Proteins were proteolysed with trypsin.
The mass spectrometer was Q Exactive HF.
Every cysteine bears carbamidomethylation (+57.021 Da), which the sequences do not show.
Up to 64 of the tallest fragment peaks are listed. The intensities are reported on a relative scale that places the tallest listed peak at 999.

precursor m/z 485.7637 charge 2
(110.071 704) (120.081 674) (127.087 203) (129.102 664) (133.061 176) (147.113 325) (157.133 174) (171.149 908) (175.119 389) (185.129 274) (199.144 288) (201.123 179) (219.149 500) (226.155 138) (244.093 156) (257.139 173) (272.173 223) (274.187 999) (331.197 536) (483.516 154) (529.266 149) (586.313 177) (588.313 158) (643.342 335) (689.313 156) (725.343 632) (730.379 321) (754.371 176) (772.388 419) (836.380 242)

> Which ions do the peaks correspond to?
a2 = 171.149 | y1-H2O = 129.102 | y3 = 331.197 | y8 = 772.388 | y7 = 643.342 | y1 = 147.113 | b2 = 199.144 | y6 = 586.313 | y8-H2O = 754.371

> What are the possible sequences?
#1 VVEGPGTPSK (very strong)

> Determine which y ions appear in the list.
y1, y3, y6, y7 and y8.

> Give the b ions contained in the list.
b2.

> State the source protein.
Dermatan-sulfate epimerase (DSE, Q9UL01), residues 351 to 360.

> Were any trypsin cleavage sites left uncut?
Count: 0.